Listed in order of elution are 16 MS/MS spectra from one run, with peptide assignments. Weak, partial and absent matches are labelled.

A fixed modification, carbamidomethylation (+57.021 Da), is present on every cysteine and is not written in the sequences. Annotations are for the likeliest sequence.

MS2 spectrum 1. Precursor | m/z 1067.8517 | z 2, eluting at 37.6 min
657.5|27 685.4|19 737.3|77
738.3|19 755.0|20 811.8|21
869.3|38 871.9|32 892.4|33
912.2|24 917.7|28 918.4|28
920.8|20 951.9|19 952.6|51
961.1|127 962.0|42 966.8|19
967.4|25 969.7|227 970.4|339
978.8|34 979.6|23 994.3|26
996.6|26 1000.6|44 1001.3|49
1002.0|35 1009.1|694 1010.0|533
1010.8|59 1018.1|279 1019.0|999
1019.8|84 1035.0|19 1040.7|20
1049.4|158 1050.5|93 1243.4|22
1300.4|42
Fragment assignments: y6 at 737.3; y10 at 1243.4; b9 at 892.4; b13-98 at 1300.4; b10-98 or y8 at 961.1; precursor-98(2+) at 1019.0; y6 iso1 at 738.3
Proposed peptide: AMGDEESGDS[Phospho]DGS[Phospho]PKTS[Phospho]PK (0.60); else AMGDEESGDS[Phospho]DGS[Phospho]PKT[Phospho]SPK (0.10)

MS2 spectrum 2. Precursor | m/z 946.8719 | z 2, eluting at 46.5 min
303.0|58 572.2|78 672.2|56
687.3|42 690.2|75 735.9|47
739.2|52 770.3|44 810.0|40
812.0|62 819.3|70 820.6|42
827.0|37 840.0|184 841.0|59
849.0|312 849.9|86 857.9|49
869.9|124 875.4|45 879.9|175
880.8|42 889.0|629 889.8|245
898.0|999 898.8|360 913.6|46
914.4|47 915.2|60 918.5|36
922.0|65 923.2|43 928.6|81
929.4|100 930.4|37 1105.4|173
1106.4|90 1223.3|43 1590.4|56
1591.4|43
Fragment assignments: y2 +QR at 303.0; y5 +PGD at 572.2; y6 +S[Phospho] at 739.2; y9 +PRI at 1105.4; y12(2+) +PST[Phospho] at 735.9; y13(2+) +S[Phospho] at 819.3; y14(2+) +T at 869.9; y15(2+) +P at 918.5; b14 at 1590.4; y13-98(2+) at 770.3; b7-98 at 690.2; b11-98 at 1223.3; precursor-98(2+) at 898.0; y9 iso1 at 1106.4; b14 iso1 at 1591.4
Proposed peptide: GPTS[Phospho]PST[Phospho]PRIS[Phospho]PGDQR (0.80); else GPTS[Phospho]PS[Phospho]TPRIS[Phospho]PGDQR (0.15)

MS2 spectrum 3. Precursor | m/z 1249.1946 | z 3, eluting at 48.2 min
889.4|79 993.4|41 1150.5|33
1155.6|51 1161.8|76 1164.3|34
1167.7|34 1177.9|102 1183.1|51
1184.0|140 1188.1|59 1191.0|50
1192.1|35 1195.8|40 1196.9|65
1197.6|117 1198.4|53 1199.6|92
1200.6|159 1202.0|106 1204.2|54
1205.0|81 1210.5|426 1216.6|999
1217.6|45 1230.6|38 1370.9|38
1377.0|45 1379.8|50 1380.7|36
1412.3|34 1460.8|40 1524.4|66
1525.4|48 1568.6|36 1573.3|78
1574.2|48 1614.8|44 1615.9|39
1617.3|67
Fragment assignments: y26(2+) at 1460.8; y28(2+) +PQ at 1573.3; b11 at 993.4; b24(2+) at 1210.5; b31(2+) at 1614.8; b34(3+) +QEL at 1200.6; b24-98(2+) at 1161.8; b25-98(2+) at 1196.9; b28-98(2+) at 1379.8; b24-17(2+) or b24-18(2+) at 1202.0; precursor-98(3+) at 1216.6
Proposed peptide: LAAGAESPQPASGNS[Phospho]PSEDDRSKSAPTS[Phospho]PCDQELK isolated at M+1 (0.25); else LAAGAESPQPASGNSPS[Phospho]EDDRSKSAPTS[Phospho]PCDQELK isolated at M+1 (0.15); else LAAGAESPQPASGNSPSEDDRSKS[Phospho]APTS[Phospho]PCDQELK isolated at M+1 (0.15); else LAAGAESPQPASGNSPSEDDRS[Phospho]KSAPTS[Phospho]PCDQELK isolated at M+1 (0.10)

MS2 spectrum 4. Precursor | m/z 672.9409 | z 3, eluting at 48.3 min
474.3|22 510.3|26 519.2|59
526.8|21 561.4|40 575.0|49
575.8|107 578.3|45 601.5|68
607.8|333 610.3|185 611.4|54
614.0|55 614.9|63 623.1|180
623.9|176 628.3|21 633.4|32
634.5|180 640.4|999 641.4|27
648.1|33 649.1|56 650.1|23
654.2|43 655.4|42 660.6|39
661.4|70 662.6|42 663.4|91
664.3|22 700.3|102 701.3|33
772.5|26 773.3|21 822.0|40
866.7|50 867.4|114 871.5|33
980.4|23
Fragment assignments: y4 at 474.3; y6 +PE at 700.3; y7 +S[Phospho] at 867.4; y8 +L at 980.4; b5 at 654.2; b8(2+) +S[Phospho]SE at 519.2; b9(2+) +L at 575.8; b14(2+) at 871.5; y11-98(2+) at 633.4; b9-98(2+) at 526.8; b10-98(2+) at 610.3; precursor-98(3+) at 640.4; y6 iso1 at 701.3
Proposed peptide: SS[Phospho]RRSS[Phospho]SELS[Phospho]PEVVEK (0.10); else S[Phospho]SRRSS[Phospho]SELS[Phospho]PEVVEK (0.10); else SSRRS[Phospho]S[Phospho]SELS[Phospho]PEVVEK (0.10); else SS[Phospho]RRSSS[Phospho]ELS[Phospho]PEVVEK (0.10)

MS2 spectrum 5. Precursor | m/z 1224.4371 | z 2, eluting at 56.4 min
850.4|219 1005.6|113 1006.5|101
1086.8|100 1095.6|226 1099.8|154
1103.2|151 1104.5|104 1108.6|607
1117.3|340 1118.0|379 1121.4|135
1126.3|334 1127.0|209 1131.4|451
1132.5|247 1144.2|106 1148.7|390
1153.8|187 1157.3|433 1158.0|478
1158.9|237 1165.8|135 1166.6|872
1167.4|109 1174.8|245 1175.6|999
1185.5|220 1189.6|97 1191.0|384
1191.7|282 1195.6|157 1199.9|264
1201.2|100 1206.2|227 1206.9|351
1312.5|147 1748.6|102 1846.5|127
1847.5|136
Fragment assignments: y7 at 850.4; y15 at 1846.5; y18(2+) +NQT at 1095.6; y10-98 at 1131.4; y11-98 at 1312.5; y15-98 at 1748.6; b10-98 at 1121.4; precursor-98(2+) at 1175.6; y15 iso1 at 1847.5
Proposed peptide: EENQTGPT[Phospho]TT[Phospho]PS[Phospho]DTQDLDMK (0.30); else EENQT[Phospho]GPTTT[Phospho]PS[Phospho]DTQDLDMK (0.15); else EENQTGPTT[Phospho]T[Phospho]PS[Phospho]DTQDLDMK (0.10); else EENQTGPT[Phospho]T[Phospho]TPS[Phospho]DTQDLDMK (0.05)

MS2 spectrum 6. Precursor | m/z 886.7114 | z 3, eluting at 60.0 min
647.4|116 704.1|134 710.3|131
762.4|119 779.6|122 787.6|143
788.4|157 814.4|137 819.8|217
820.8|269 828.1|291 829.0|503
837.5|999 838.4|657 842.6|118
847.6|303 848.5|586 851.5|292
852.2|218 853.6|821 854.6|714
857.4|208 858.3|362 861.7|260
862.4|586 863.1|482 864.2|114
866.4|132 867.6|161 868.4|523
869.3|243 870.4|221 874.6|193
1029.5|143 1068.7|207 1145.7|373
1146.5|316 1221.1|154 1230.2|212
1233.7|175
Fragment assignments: y8 at 862.4; y9 +S[Phospho] at 1029.5; y13(2+) at 762.4; y20(2+) at 1145.7; b20-18(2+) at 1068.7; precursor-98(3+) at 853.6
Proposed peptide: AQPAPPELNSESEDYS[Phospho]PSSSETVR isolated at M+1 (0.60)

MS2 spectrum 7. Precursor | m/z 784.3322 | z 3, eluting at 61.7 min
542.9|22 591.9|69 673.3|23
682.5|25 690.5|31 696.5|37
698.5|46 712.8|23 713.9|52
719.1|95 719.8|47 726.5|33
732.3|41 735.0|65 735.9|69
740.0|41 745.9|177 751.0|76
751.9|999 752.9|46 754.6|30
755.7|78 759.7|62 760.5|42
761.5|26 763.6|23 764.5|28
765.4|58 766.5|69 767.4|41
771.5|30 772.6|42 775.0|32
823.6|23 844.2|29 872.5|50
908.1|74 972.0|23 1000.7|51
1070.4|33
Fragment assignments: y11(2+) at 682.5; y15(2+) at 872.5; y16(2+) +A at 908.1; y18(2+) +GA at 972.0; y6-18 at 765.4; precursor-98(3+) at 751.9
Proposed peptide: S[Phospho]PSGGAAGPLLT[Phospho]PSQSLDGS[Phospho]RR (0.30); else S[Phospho]PSGGAAGPLLT[Phospho]PS[Phospho]QSLDGSRR (0.20); else S[Phospho]PSGGAAGPLLT[Phospho]PSQS[Phospho]LDGSRR (0.20)

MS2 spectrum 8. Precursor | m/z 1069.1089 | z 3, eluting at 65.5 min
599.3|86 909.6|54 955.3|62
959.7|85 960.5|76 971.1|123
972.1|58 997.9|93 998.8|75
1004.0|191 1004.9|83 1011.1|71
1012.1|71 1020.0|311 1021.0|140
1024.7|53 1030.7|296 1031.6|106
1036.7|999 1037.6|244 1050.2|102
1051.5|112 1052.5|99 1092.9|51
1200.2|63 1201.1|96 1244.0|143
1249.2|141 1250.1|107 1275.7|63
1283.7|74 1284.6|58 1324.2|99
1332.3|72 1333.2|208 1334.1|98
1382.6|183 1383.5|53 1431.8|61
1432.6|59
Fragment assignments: y16(2+) at 909.6; y17(2+) +T at 959.7; y19(2+) +S[Phospho]V at 1092.9; y22(2+) +PSQ at 1249.2; y25(2+) +VVS[Phospho] at 1431.8; y26(3+) +E at 997.9; y23-98(2+) at 1283.7; precursor-98(3+) at 1036.7
Proposed peptide: TLEVVS[Phospho]PSQS[Phospho]VTGSAGHTPYYQS[Phospho]PTDEK (0.55); else TLEVVS[Phospho]PSQS[Phospho]VTGSAGHT[Phospho]PYYQSPTDEK (0.10); else TLEVVS[Phospho]PSQS[Phospho]VTGSAGHTPYYQSPT[Phospho]DEK (0.05)

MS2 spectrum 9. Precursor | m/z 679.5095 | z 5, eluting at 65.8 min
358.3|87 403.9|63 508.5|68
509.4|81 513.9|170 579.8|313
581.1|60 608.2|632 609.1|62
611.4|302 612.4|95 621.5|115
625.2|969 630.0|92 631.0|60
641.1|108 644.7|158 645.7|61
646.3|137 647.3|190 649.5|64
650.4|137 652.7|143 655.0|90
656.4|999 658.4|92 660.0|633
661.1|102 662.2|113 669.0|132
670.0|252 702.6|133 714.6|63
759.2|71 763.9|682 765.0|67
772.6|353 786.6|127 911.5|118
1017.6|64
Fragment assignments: y6(2+) at 358.3; y9(2+) +PVD at 513.9; y16(3+) at 608.2; y17(3+) +D at 646.3; y18(2+) +P at 1017.6; y19(3+) +A at 702.6; y21(3+) +PL at 772.6; b11(2+) at 644.7; y5-17 at 611.4; y16(2+) or y8-18 at 911.5; precursor-98(5+) at 660.0; y5-17 iso1 at 612.4
Proposed peptide: SSS[Phospho]PTSHWKPLAPDPSDDEHDPVDSISRPR isolated at M+1 (0.40); else S[Phospho]SSPTSHWKPLAPDPSDDEHDPVDSISRPR isolated at M+1 (0.10); else SS[Phospho]SPTSHWKPLAPDPSDDEHDPVDSISRPR isolated at M+1 (0.10); else SSSPTS[Phospho]HWKPLAPDPSDDEHDPVDSISRPR isolated at M+1 (0.10)

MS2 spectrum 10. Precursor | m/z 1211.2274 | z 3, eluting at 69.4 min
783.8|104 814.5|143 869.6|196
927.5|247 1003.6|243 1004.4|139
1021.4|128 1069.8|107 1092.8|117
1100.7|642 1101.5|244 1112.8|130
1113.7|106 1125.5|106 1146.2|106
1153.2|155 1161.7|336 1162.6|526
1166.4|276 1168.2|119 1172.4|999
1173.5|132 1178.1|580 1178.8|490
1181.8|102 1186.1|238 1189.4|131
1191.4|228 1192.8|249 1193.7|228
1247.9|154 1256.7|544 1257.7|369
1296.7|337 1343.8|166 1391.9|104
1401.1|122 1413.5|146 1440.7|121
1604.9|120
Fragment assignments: y7 at 814.5; y8 +L at 927.5; y17(2+) at 1003.6; y19(2+) +PP at 1100.7; y22(2+) +PNT at 1256.7; y29(3+) at 1069.8; y30(3+) +S[Phospho] at 1125.5; y31(3+) +K at 1168.2; b21(2+) at 1166.4; b10-98 at 1021.4; b22-98(2+) at 1181.8; y15(2+) or b24-98(3+) at 869.6; y12 or b13-18 at 1413.5; precursor-98(3+) at 1178.1
Proposed peptide: EKS[Phospho]PPDQSAVPNTPPST[Phospho]PVKLEEDLPQEPTSR isolated at M+1 (0.45); else EKS[Phospho]PPDQSAVPNTPPS[Phospho]TPVKLEEDLPQEPTSR isolated at M+1 (0.20); else EKSPPDQS[Phospho]AVPNTPPST[Phospho]PVKLEEDLPQEPTSR isolated at M+1 (0.10)

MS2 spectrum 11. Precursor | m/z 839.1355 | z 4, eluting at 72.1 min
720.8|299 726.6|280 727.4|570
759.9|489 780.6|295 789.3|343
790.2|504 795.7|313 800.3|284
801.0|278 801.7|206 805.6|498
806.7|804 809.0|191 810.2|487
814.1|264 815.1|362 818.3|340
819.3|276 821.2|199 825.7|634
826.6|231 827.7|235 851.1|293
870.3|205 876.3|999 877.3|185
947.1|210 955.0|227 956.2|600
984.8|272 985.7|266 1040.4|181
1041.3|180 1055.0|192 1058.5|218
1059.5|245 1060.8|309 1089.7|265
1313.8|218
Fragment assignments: y6 at 727.4; y9 +DDT at 1058.5; b8 at 789.3; b9 +S at 876.3; b16(2+) at 851.1; b18(2+) +PL at 956.2; b20(2+) +PT at 1055.0; b25(2+) at 1313.8; b21-18(2+) at 1089.7; b9 iso1 at 877.3
Proposed peptide: LDGETASDSES[Phospho]RAETAPLPTSVDDTPEVLNR isolated at M+1 (0.30); else LDGETASDS[Phospho]ESRAETAPLPTSVDDTPEVLNR isolated at M+1 (0.25); else LDGETAS[Phospho]DSESRAETAPLPTSVDDTPEVLNR isolated at M+1 (0.10); else LDGETASDSESRAET[Phospho]APLPTSVDDTPEVLNR isolated at M+1 (0.05)

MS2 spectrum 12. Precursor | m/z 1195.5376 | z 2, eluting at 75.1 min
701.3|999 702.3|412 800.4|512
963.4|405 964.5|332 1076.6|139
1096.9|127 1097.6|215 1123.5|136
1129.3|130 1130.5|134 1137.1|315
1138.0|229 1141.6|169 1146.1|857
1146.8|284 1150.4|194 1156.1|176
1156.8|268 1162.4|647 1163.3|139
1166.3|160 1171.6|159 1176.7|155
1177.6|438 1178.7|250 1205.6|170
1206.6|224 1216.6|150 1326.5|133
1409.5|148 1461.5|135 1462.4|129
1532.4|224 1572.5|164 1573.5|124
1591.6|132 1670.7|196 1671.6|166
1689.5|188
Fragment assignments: y6 at 701.3; y7 +V at 800.4; y8 +Y at 963.4; y9 +I at 1076.6; y10 +E at 1205.6; y14 at 1591.6; b11-18 at 1166.3; b13-17 at 1409.5; b14-17 at 1572.5; b15-18 at 1670.7; precursor-98(2+) at 1146.1; y6 iso1 at 702.3; b14-17 iso1 at 1573.5; b15-18 iso1 at 1671.6
Proposed peptide: QNS[Phospho]ATESADSIEIYVPEAQTR isolated at M+1 (0.35); else QNSATES[Phospho]ADSIEIYVPEAQTR isolated at M+1 (0.30); else QNSAT[Phospho]ESADSIEIYVPEAQTR isolated at M+1 (0.20); else QNSATESADS[Phospho]IEIYVPEAQTR isolated at M+1 (0.05)

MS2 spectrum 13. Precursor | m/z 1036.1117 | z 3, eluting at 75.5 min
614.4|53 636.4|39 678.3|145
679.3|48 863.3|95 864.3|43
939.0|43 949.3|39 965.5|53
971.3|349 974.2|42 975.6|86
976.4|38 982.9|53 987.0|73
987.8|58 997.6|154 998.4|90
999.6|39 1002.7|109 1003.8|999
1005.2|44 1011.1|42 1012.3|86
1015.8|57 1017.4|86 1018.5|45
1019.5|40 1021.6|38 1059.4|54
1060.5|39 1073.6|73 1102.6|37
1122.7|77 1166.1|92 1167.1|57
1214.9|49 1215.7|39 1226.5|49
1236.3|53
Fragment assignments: y6 at 678.3; y8 +GQ at 863.3; y10 +PV at 1059.4; y11 +S[Phospho] at 1226.5; y26(3+) at 1017.4; b6 at 636.4; b17-98(2+) at 975.6; b19-98(2+) at 1073.6; b21-98(2+) at 1166.1; precursor-98(3+) at 1003.8; y6 iso1 at 679.3; y8 iso1 at 864.3; y10 iso1 at 1060.5
Proposed peptide: GRIPIVAQNS[Phospho]EEES[Phospho]PLS[Phospho]PVGQPMGM[Oxidation]AR (0.40); else GRIPIVAQNS[Phospho]EEES[Phospho]PLS[Phospho]PVGQPM[Oxidation]GMAR (0.35)

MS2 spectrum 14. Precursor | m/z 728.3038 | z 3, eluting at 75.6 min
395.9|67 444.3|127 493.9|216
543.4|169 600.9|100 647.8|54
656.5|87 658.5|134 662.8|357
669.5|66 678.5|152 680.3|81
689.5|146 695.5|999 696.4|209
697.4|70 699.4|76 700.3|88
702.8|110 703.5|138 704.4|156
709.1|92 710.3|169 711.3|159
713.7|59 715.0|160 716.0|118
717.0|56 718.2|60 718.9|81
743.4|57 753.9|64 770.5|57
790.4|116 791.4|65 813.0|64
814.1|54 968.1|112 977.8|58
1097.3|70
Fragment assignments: y9 at 1097.3; y13(2+) at 770.5; b6 at 790.4; b6(2+) at 395.9; b7(2+) +P at 444.3; b8(2+) +V at 493.9; b9(2+) +V at 543.4; b10(2+) +D at 600.9; b11(2+) +D at 658.5; b12(2+) +L at 715.0; b16(2+) at 968.1; y12-98(2+) at 647.8; precursor-98(3+) at 695.5; b6 iso1 at 791.4
Proposed peptide: RGHYEFPVVDDLS[Phospho]S[Phospho]GDTK isolated at M+1 (0.50); else RGHYEFPVVDDLSS[Phospho]GDT[Phospho]K isolated at M+1 (0.20); else RGHYEFPVVDDLS[Phospho]SGDT[Phospho]K isolated at M+1 (0.20)

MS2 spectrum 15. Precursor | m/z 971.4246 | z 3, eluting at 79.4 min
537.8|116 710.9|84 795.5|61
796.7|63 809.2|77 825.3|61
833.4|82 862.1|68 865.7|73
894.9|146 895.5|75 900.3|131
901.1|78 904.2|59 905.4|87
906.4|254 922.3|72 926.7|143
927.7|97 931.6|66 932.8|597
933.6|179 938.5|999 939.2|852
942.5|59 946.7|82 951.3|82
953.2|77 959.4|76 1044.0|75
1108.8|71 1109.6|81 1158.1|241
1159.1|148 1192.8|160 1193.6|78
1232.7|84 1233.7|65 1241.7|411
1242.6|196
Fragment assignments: y11 at 1232.7; y17(2+) at 904.2; y20(2+) +ES[Phospho]D at 1109.6; y21(2+) +P at 1158.1; y22(2+) +S[Phospho] at 1241.7; y25(3+) +NSI at 932.8; y22-98(2+) at 1192.8; y13(2+) or b12(2+) at 710.9; y24(3+) or y17-18(2+) at 894.9; precursor-98(3+) at 938.5; y11 iso1 at 1233.7
Proposed peptide: DNSIS[Phospho]PES[Phospho]DVDTASTISLVTGETERK isolated at M+1 (0.45); else DNSIS[Phospho]PESDVDTASTISLVTGET[Phospho]ERK isolated at M+1 (0.10); else DNSIS[Phospho]PESDVDTASTISLVT[Phospho]GETERK isolated at M+1 (0.10); else DNSIS[Phospho]PESDVDT[Phospho]ASTISLVTGETERK isolated at M+1 (0.05)

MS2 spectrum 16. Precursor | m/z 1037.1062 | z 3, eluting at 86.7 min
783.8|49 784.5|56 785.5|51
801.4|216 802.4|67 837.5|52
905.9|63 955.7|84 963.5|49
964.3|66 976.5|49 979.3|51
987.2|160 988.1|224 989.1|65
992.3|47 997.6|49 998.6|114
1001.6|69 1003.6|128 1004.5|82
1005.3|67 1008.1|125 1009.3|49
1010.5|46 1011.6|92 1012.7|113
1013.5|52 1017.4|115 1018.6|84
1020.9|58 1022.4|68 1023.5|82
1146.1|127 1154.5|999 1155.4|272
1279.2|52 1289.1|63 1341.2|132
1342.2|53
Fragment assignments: y16(2+) at 955.7; y20(2+) at 1154.5; y23(2+) +PYI at 1341.2; b7 at 801.4; b7 iso1 at 802.4
Proposed peptide: NLEAPYIPDVSS[Phospho]PSDTSNFDVDDDM[Oxidation]LR isolated at M+1 (0.25); else NLEAPYIPDVSSPSDTS[Phospho]NFDVDDDM[Oxidation]LR isolated at M+1 (0.15); else NLEAPYIPDVSSPSDT[Phospho]SNFDVDDDM[Oxidation]LR isolated at M+1 (0.05); else NLEAPYIPDVS[Phospho]SPSDTSNFDVDDDM[Oxidation]LR isolated at M+1 (0.05)

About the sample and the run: Sample species: Mus musculus. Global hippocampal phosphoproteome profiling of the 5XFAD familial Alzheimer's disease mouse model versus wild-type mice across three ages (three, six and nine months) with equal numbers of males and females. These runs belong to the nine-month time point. Conditions of this sample: material: hippocampus; time: 9 months of age; extract: TiO2-enriched phosphopeptides. Enzyme: trypsin. The fragmentation method was CID, and the measurements were made on LTQ Orbitrap Elite. Fragment masses are of low resolution, good to about 0.5 m/z.